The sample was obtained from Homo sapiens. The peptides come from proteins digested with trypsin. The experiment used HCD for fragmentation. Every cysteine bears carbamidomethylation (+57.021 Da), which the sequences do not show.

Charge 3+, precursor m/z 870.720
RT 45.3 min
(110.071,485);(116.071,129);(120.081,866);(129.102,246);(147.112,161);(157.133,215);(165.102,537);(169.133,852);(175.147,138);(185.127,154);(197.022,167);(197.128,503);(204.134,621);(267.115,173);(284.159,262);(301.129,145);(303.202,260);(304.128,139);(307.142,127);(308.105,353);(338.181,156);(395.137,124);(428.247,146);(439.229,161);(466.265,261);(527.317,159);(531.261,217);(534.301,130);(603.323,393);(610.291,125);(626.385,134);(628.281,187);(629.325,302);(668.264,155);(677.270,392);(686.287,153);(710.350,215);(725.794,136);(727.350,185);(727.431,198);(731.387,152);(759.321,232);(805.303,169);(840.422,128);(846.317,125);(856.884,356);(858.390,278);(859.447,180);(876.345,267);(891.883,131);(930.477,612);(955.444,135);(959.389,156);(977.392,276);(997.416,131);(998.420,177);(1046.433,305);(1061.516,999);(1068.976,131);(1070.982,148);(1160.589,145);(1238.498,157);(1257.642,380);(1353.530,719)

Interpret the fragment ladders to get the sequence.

The 3+ precursor ion, m/z 870.720, has neutral mass 2609.138 Da.

y series, read from the C-terminus, starting from water plus a proton (19.018):
y1 147.112: +128.094 = K
y2 204.134: +57.022 = G
y3 303.202: +99.068 = V
y4 466.265: +163.063 = Y
y5 603.323: +137.058 = H
y6 731.387: +128.064 = Q
y7 859.447: +128.060 = Q
y8 930.477: +71.030 = A
y9 1061.516: +131.039 = M
y10 1160.589: +99.073 = V
y11 1257.642: +97.053 = P
From the last y ion up to MH+: 1352.50 = residues left unassigned

b ladder from the N-terminus, baseline proton = 1.007:
b2 308.105: +307.098 = tentatively C(+57.02) + F, order unknown
b3 395.137: +87.032 = S
b? 805.303: +410.166 = residues left unassigned
b? 876.345: +71.042 = A
b? 977.392: +101.047 = T
b? 1238.498: +261.106 = tentatively F + N, order unknown
b? 1353.530: +115.032 = D

From these steps alone: [gap 307.098]S[gap 410.166]AT[gap 261.106]DPVMAQQHYVGK.

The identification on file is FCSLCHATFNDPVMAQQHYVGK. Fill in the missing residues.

FC(+57.02) accounts for the 307.098 gap (calc. 307.099).
LC(+57.02)H accounts for the 410.166 gap (calc. 410.174).
FN accounts for the 261.106 gap (calc. 261.111).
Total: 2609.161 Da calculated, 2609.138 Da from the precursor.

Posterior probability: 0.90
Matched peaks:
  110.071 immonium H
  120.081 immonium F
  129.102 y1-H2O
  147.112 y1
  169.133 internal PV-CO
  197.128 internal PV
  204.134 y2
  301.129 internal HY
  303.202 y3
  308.105 b2
  395.137 b3
  466.265 y4
  531.261 y9++
  603.323 y5
  629.325 y11++
  677.270 b11++
  725.794 b12++
  731.387 y6
  805.303 b6
  859.447 y7
  876.345 b7
  930.477 y8
  959.389 b8-H2O
  977.392 b8
  1061.516 y9
  1160.589 y10
  1238.498 b10
  1257.642 y11
  1353.530 b11